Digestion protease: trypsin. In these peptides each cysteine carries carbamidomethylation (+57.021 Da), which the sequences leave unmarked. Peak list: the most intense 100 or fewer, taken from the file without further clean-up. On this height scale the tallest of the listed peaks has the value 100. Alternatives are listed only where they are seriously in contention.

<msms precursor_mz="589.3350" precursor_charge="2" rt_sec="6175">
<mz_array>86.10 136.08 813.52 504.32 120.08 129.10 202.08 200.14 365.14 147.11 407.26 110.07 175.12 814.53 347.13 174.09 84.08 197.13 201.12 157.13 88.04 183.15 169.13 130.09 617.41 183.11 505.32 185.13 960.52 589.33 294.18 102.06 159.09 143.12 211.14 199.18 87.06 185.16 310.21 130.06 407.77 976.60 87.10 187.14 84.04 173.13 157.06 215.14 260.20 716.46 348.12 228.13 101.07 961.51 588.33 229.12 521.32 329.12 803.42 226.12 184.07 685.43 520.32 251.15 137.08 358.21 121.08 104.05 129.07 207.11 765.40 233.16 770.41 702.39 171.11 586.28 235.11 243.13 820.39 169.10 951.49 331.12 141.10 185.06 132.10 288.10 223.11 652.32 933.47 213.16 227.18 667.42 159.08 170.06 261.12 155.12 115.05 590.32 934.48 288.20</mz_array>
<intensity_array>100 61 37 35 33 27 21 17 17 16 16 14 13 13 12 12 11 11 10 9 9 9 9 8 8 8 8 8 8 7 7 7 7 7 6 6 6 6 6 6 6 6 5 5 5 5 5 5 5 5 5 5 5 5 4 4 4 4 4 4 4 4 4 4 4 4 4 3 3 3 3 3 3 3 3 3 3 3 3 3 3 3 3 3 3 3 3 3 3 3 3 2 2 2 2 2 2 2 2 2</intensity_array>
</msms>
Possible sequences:
1. NSYPVLPIFK (0.99)
Theoretical neutral mass: 1176.6543 Da; Intensity explained: 64%; Neutral mass: 1176.655 Da; Residues whose order the peaks leave open: N1-S2
Fragment assignments:
84.08 → immonium K-NH3
86.10 → immonium L/I
87.06 → a1
87.10 → immonium L/I isotope
120.08 → immonium F
121.08 → immonium F isotope
129.10 → y1-H2O
130.09 → y1-NH3
136.08 → immonium Y
137.08 → immonium Y isotope
147.11 → y1
169.13 → internal PV-CO
174.09 → a2
183.15 → internal LP-CO
184.07 → b2-H2O
185.06 → b2-NH3
185.16 → internal VL-CO
197.13 → internal PV
202.08 → b2
211.14 → internal LP
213.16 → internal VL
261.12 → internal YP
294.18 → y2
310.21 → internal PVL
347.13 → b3-H2O
348.12 → b3-NH3
358.21 → internal PIF
365.14 → b3
407.26 → y3
504.32 → y4
505.32 → y4 isotope
589.33 → parent++
617.41 → y5
667.42 → internal PVLPIF
716.46 → y6
813.52 → y7
814.53 → y7 isotope